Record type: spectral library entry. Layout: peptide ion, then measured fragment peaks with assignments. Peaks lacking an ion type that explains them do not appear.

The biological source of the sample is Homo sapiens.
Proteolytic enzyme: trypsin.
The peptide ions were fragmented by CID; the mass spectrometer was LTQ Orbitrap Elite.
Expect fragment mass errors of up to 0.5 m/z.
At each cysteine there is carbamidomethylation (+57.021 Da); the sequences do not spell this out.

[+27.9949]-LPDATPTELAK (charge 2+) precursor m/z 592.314
239.10	7	b2
331.13	5	y3
354.09	53	b3
425.27	32	b4
426.21	5	b4 isotope
508.26	12	b5-H2O
512.78	96	y10-H2O++
521.69	100	y10++
526.21	52	b5
544.33	7	y5-NH3
658.38	76	y6
759.38	90	y7
830.50	16	y8
1037.53	11	b10
Chance of being right: 90%

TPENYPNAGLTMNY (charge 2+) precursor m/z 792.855
296.14	21	y2
528.15	41	y4
587.24	30	b5-H2O
605.28	50	b5
685.32	26	b6-NH3
698.20	21	y6
702.55	66	b6
816.47	32	b7
944.57	29	b9
980.38	79	y9
1039.51	32	b10-H2O
1057.55	100	b10
1158.49	50	b11
1272.56	28	b12-NH3
1289.60	45	b12
1290.60	14	b12 isotope
Chance of being right: 99%

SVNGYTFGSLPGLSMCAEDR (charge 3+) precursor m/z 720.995
503.36	5	b5-H2O
521.36	5	b5
559.33	13	y10-H2O++
568.45	100	y10++
625.14	13	y11++
638.47	12	b13-H2O++
650.36	49	y5
651.38	15	y5 isotope
659.50	7	y12-H2O++
668.74	21	y12++
682.03	19	b14-H2O++
690.86	5	b14++
747.64	8	b15-H2O++
751.47	24	b7-H2O
769.41	6	b7
770.39	7	y14++
781.34	7	y6
811.95	13	y15-H2O++
821.25	36	y15++
868.44	38	y7
869.41	7	y7 isotope
872.05	6	b17++
895.49	11	b9-H2O
902.88	9	y16++
913.46	13	b9
914.35	8	b9 isotope
936.42	7	b18++
981.53	17	y8
988.24	25	y18++
1008.61	5	b10-H2O
1009.60	6	b10-NH3
1135.63	18	y10
1136.55	15	y10 isotope
1362.79	6	b14-H2O
1511.78	7	b15
Chance of being right: 99%